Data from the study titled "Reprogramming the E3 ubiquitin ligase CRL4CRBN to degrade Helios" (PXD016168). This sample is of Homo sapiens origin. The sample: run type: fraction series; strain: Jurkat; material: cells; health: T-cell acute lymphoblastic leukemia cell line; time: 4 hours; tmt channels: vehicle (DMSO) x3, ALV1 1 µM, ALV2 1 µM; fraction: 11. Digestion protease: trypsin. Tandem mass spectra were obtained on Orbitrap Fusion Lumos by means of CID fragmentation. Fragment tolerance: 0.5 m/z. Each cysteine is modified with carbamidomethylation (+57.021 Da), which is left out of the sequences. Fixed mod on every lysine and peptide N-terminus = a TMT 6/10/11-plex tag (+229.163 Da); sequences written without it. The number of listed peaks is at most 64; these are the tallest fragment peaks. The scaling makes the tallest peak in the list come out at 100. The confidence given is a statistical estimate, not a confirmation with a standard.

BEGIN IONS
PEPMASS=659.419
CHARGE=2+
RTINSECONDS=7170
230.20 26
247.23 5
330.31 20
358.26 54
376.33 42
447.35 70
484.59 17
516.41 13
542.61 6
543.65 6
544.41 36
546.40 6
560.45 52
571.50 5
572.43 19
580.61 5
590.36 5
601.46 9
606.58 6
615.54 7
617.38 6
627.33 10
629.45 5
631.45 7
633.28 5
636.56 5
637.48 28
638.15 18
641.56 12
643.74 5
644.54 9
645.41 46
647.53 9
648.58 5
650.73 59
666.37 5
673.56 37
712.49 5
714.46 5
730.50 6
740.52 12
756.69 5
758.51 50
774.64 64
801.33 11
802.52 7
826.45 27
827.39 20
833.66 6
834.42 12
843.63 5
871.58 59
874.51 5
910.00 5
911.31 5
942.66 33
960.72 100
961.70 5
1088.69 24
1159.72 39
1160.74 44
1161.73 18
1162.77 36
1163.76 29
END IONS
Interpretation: QWTLIAK
Confidence in the match: high
PTMs: only the fixed ones; Monoisotopic mass: 1316.8222 Da; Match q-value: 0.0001; Source protein: Myb-related protein B (MYBL2, P10244); Residues: 105-111; Organism: Homo sapiens; Observed mass: 1316.823 Da
Interpreted peaks: 330.31 a1, 358.26 b1, 376.33 y1, 447.35 y2, 516.41 a2, 544.41 b2, 560.45 y3, 617.38 a3, 627.33 b3-18, 645.41 b3, 650.73 p-18^2+, 673.56 y4, 730.50 a4, 740.52 b4-18, 756.69 y5-18, 758.51 b4, 774.64 y5, 843.63 a5, 871.58 b5, 942.66 b6, 960.72 y6, 961.70 y6 M+1